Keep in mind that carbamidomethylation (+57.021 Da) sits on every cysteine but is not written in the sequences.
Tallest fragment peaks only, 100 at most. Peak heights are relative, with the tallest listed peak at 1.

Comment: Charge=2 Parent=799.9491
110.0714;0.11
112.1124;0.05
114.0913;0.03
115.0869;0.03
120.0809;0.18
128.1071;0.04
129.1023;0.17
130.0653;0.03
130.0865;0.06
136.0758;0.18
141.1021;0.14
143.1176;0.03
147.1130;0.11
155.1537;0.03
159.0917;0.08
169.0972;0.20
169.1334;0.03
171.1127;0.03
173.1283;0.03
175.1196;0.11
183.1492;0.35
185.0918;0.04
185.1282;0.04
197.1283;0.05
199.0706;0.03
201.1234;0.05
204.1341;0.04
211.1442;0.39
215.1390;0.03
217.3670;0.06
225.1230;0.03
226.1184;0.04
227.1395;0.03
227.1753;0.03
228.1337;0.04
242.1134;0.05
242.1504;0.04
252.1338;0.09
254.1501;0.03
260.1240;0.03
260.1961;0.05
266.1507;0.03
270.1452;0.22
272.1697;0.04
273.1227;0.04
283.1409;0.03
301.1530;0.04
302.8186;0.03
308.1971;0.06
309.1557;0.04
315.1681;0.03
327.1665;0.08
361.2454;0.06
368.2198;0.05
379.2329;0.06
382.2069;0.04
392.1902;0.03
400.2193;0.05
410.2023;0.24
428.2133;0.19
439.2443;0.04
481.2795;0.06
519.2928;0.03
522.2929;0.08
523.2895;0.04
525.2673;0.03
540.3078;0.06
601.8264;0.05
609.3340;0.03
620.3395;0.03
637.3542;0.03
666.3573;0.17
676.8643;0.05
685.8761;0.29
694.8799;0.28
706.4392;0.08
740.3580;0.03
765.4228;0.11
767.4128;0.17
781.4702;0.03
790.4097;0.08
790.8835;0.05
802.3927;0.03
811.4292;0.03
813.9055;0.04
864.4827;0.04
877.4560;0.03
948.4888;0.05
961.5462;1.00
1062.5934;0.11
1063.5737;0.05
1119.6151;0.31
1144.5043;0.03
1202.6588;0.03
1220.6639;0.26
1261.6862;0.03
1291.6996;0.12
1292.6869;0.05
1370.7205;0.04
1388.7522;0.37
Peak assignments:
* 175.1196 = y(1) +R
* 609.3340 = y(5)
* 666.3573 = y(6) +G
* 765.4228 = y(7) +V
* 961.5462 = y(9) +PV
* 481.2795 = y(9)^2
* 1062.5934 = y(10) +T
* 1119.6151 = y(11) +G
* 1220.6639 = y(12) +T
* 1291.6996 = y(13) +A
* 1388.7522 = y(14) +P
* 694.8799 = y(14)^2
* 211.1442 = b(2) +(+26)-LA
* 308.1971 = b(3) +P
* 379.2329 = b(4) +A
* 523.2895 = y(10)-NH3^2
* 1202.6588 = y(12)-H2O
* 601.8264 = y(12)-H2O^2
* 637.3542 = y(13)-H2O^2
* 685.8761 = y(14)-H2O^2
* 519.2928 = b(6)-H2O
* 620.3395 = b(7)-H2O
* 112.1124 = a(1)
* 183.1492 = a(2)
* 141.1021 = int. AP-CO
* 143.1176 = int. GL-CO
* 169.0972 = int. AP
* 169.1334 = int. PV-CO
* 171.1127 = int. GL
* 197.1283 = int. PV
* 215.1390 = int. LT
* 228.1337 = int. GGL
* 242.1134 = int. TGT-H2O
* 252.1338 = int. PAT-H2O
* 260.1240 = int. TGT
* 270.1452 = int. PAT
* 327.1665 = int. PATG
* 428.2133 = int. PATGT
* 525.2673 = int. PATGTP
* 136.0758 = imm Y
Leading candidate: (+26)-LAPATGTPVVGGLTYR (probable, 85%); or none of these (outside chance, 15%)
Matched intensity: 64%
Protein's organism: Mus musculus
Observed mass: 1597.884 Da

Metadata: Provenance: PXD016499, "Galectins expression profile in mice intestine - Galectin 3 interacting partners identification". Organism: Mus musculus. Sample details: strain: C57BL/6; material: jejunum enterocytes. Digestion enzyme: trypsin. Fragmentation was done with HCD.